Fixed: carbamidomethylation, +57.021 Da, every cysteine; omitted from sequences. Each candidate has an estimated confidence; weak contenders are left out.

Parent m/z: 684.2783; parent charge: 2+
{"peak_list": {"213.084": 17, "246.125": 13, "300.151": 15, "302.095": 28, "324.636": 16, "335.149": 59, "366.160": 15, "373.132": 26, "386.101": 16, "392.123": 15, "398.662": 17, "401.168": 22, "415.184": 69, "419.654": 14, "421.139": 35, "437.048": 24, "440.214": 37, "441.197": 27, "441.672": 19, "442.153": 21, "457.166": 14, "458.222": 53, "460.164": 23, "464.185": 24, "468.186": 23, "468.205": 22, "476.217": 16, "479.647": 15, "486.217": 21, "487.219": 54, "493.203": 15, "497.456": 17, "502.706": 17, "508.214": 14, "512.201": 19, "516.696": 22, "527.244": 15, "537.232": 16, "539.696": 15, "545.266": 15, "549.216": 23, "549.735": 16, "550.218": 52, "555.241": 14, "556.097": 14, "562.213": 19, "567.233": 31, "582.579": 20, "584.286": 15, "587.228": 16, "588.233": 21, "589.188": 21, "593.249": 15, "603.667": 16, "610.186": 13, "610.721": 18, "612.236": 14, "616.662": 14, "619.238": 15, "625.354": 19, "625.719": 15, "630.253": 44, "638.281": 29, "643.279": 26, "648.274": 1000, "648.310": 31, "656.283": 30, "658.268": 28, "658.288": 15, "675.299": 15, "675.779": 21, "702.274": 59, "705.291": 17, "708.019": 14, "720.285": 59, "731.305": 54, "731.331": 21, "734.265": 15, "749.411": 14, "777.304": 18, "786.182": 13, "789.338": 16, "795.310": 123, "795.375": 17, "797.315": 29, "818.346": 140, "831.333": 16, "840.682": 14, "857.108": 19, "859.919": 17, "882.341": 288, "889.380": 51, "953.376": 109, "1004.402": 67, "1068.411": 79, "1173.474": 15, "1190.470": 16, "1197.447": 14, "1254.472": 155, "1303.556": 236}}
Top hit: LGEDASM[+15.9949]PSECR (near certain)
Precursor error: -5.3 ppm
Bonds covered: 9 of 11
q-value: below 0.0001
Precursor neutral mass: 1366.542 Da
Residues whose order the peaks leave open: P8-S9, C11-R12
Peak annotations: y5 at 648.274 | y7 at 882.341 | y11 at 1254.472 | y7-CH4SO at 818.346 | y6 at 795.310 | y8 at 953.376 | y9 at 1068.411 | b4 at 415.184 | y9-CH4SO at 1004.402 | b7-H2O at 702.274 | b7 at 720.285 | y2 at 335.149 | a5 at 458.222 | y8-CH4SO at 889.380 | DASM[+15.9949] internal at 421.139 | b7-CH4SO at 656.283 | GED internal at 302.095 | GEDA internal at 373.132 | y3 at 464.185 | y8-H2O^2 at 468.186 | b5-H2O at 468.205 | b5 at 486.217 | y7^2 at 441.672 | y6-H2O at 777.304 | y11-CH4SO at 1190.470 | b3 at 300.151 | b6-H2O at 555.241 | y10 at 1197.447

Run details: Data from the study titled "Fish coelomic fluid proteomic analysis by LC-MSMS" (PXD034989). Proteolytic enzyme: trypsin. Note that the instrument was timsTOF Pro.